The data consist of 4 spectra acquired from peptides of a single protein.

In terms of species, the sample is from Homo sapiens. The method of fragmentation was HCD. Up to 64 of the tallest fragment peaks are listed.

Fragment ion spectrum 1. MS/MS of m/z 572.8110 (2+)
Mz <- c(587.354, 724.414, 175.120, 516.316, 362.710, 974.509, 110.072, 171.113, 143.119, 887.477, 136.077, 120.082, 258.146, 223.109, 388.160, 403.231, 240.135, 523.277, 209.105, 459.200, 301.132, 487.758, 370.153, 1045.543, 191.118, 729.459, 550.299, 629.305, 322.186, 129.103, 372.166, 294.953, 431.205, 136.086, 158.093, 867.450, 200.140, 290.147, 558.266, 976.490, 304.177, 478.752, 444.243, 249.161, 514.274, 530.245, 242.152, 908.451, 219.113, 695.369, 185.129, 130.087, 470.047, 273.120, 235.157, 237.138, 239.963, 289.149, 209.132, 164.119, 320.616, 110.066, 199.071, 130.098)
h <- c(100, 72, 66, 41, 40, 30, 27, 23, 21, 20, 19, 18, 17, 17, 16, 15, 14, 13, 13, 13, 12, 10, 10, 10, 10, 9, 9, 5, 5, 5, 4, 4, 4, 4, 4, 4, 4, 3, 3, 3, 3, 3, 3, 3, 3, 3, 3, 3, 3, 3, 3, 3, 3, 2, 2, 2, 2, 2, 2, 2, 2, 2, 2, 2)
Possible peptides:
#1 VASYHALLDR, probability 99%
Annotation:
587.354 y5
724.414 y6
175.120 y1
516.316 y4
362.710 y6^2
974.509 y8
110.072 imm. H
171.113 b2
143.119 a2
887.477 y7
136.077 imm. Y
258.146 b3
388.160 int. SYH
403.231 y3
240.135 b3-H2O
523.277 y9^2
209.105 int. HA
459.200 int. ASYH
301.132 int. YH
487.758 y8^2
370.153 int. SYH-H2O
1045.543 y9
629.305 b6
322.186 int. HAL
372.166 int. YHA
158.093 y1-NH3
290.147 y2
558.266 b5
478.752 y8-H2O^2
444.243 y7^2
514.274 y9-H2O^2
185.129 int. AL
273.120 y2-NH3

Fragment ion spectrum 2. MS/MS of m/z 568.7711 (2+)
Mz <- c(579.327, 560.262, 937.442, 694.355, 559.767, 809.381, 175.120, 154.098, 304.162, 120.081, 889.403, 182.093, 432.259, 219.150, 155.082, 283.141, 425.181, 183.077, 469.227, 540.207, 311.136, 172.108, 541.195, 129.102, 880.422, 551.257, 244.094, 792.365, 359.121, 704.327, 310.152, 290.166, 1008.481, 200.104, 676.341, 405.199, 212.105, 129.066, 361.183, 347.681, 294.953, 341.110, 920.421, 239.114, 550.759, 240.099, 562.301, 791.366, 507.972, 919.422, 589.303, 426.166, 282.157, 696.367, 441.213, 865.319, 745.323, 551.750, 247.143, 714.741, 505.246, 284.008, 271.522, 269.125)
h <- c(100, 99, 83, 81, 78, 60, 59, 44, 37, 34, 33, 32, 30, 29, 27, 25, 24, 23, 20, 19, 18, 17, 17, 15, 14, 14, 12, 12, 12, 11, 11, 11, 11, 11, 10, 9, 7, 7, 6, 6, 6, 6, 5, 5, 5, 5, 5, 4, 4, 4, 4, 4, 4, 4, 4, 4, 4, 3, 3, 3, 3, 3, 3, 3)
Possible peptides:
#1 QAGADDFKER, probability 99%
Annotation:
579.327 y4
560.262 prec-NH3^2
937.442 y8
694.355 y5
559.767 prec-H2O^2
809.381 y6
175.120 y1
304.162 y2
120.081 imm. F
182.093 b2-H2O
432.259 y3
425.181 b5-H2O
183.077 b2-NH3
469.227 y8^2
540.207 b6-H2O
311.136 b4-NH3
172.108 a2
541.195 b6-NH3
880.422 y7
244.094 int. GAD
359.121 int. GADD
310.152 b4-H2O
1008.481 y9
200.104 b2
676.341 y5-H2O
405.199 y6^2
129.066 int. AG
347.681 y5^2
920.421 y8-NH3
239.114 b3-H2O
240.099 b3-NH3
562.301 y4-NH3
791.366 y6-H2O
919.422 y8-H2O
426.166 b5-NH3

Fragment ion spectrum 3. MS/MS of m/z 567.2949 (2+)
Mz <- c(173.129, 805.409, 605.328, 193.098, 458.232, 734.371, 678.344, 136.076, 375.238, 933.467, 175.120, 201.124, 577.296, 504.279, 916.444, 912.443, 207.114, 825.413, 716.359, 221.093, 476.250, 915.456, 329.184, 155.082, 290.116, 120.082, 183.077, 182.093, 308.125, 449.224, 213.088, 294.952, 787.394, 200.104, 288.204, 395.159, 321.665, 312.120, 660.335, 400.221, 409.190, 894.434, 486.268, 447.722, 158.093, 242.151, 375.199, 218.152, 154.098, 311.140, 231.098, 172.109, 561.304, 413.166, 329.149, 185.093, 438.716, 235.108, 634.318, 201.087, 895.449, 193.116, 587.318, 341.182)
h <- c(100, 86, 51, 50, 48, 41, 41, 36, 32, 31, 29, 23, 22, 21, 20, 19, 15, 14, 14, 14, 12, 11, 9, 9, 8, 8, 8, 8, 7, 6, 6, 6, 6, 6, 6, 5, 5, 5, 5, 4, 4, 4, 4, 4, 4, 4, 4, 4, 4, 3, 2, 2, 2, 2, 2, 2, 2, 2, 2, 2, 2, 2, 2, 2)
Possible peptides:
#1 SLQAETESLR, probability 99%
Annotation:
173.129 a2
805.409 y7
605.328 y5
458.232 y8-H2O^2
734.371 y6
375.238 y3
933.467 y8
175.120 y1
201.124 b2
504.279 y4
916.444 y8-NH3
716.359 y6-H2O
915.456 y8-H2O
329.184 b3
183.077 int. AE-H2O
213.088 int. ET-H2O
787.394 y7-H2O
200.104 int. QA
288.204 y2
400.221 b4
486.268 y4-H2O
158.093 y1-NH3
242.151 int. LQ
231.098 int. ET
172.109 int. QA-CO
329.149 int. QAE
201.087 int. AE
587.318 y5-H2O

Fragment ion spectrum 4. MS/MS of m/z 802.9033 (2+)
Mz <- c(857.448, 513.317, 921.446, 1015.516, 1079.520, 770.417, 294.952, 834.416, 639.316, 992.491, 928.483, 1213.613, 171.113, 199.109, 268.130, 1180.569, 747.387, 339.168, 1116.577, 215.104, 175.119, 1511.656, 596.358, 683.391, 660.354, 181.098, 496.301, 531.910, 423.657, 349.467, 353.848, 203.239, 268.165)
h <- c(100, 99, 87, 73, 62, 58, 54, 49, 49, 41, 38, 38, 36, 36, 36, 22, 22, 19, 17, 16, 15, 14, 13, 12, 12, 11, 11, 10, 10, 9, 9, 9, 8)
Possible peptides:
#1 VDLPTSASSSM[Oxidation]PLQR, probability 99%
Annotation:
857.448 y8-CH4SO
513.317 y4
921.446 y8
1015.516 y10-CH4SO
1079.520 y10
770.417 y7-CH4SO
834.416 y7
639.316 y12^2
992.491 y9
928.483 y9-CH4SO
171.113 int. PT-CO
199.109 int. PT
1180.569 y11
747.387 y6
1116.577 y11-CH4SO
215.104 b2
175.119 y1
596.358 y5-CH4SO
683.391 y6-CH4SO
660.354 y5
181.098 int. PT-H2O

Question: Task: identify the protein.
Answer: Phakinin (BFSP2, Q13515).

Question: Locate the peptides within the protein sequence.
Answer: VDLPTSASSSMPLQR (8-22), QAGADDFKER (182-191), SLQAETESLR (330-339), VASYHALLDR (402-411).

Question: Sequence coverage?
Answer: Coverage by residue: 45 of 415 (11%).